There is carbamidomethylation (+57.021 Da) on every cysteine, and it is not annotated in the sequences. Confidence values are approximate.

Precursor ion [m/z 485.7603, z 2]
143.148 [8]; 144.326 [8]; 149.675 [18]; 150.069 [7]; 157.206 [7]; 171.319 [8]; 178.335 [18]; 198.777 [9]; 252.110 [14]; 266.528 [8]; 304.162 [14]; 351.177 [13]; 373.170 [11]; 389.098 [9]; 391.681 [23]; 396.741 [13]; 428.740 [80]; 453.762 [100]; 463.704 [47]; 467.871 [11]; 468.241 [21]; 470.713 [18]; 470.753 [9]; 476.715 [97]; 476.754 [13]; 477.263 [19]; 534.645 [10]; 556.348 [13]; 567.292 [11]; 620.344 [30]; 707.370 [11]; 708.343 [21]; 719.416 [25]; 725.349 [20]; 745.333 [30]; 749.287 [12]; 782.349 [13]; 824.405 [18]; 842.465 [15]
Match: GGHVQM(ox)VVK 99%
PTMs: oxidation on M6; Theoretical neutral mass: 969.5066 Da; Share of listed intensity explained: 41%; Bonds covered: 5 of 8; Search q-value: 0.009; Observed mass: 969.506 Da; Residues the ladder does not order: Q5-V7
Peak identities:
y5: 620.344
y6: 719.416
y7^2: 428.740
b3: 252.110
b4: 351.177
b7: 725.349
b8: 824.405
y5-CH4SO: 556.348
y7-CH4SO^2: 396.741
precursor-CH4SO^2: 453.762
precursor-H2O^2: 476.754

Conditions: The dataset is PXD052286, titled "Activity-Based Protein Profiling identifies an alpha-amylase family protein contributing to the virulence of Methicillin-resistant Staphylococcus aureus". The sample comes from Staphylococcus aureus. Proteolytic enzyme: trypsin. Fragmentation by CID; spectra measured on LTQ Orbitrap.